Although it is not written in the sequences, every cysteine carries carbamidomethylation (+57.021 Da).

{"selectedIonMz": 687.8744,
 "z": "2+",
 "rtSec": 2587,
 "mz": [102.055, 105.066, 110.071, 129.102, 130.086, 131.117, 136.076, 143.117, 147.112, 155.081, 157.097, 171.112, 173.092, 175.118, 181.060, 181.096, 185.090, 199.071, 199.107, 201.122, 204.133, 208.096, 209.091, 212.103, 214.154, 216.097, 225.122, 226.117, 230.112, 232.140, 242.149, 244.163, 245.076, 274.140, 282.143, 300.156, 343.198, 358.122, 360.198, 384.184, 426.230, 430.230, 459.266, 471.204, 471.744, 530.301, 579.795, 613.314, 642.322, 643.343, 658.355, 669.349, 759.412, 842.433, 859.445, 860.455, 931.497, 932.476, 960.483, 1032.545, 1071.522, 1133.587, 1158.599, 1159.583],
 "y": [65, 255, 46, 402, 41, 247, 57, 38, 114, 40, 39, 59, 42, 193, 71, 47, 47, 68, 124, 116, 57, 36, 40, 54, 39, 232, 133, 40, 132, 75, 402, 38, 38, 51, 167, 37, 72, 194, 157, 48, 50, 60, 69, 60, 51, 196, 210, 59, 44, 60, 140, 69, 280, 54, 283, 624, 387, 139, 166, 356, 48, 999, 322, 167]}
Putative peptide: IQTTATTQAVQGR (0.90)
Formula: C56H99N19O21; Monoisotopic mass: 1373.7263 Da; Share of listed intensity explained: 51%; Cleavages seen: 11 of 12; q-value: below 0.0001; Observed mass: 1373.734 Da
Peak annotations: 175.12 [y1], 232.14 [y2], 360.20 [y3], 459.27 [y4], 530.30 [y5], 658.36 [y6], 759.41 [y7], 860.46 [y8], 931.50 [y9], 1032.55 [y10], 1133.59 [y11], 242.15 [b2], 343.20 [b3], 225.12 [b2-17], 426.23 [b4-18], 214.15 [a2], 143.12 [int AV-28], 155.08 [int TA-18], 171.11 [int AV], 173.09 [int TA], 212.10 [int QT-18], 230.11 [int QT], 274.14 [int TTA]

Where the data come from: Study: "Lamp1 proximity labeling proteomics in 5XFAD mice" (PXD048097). The sample comes from Mus musculus. Digestion protease: trypsin. Mass spectrometer Q Exactive, fragmentation HCD.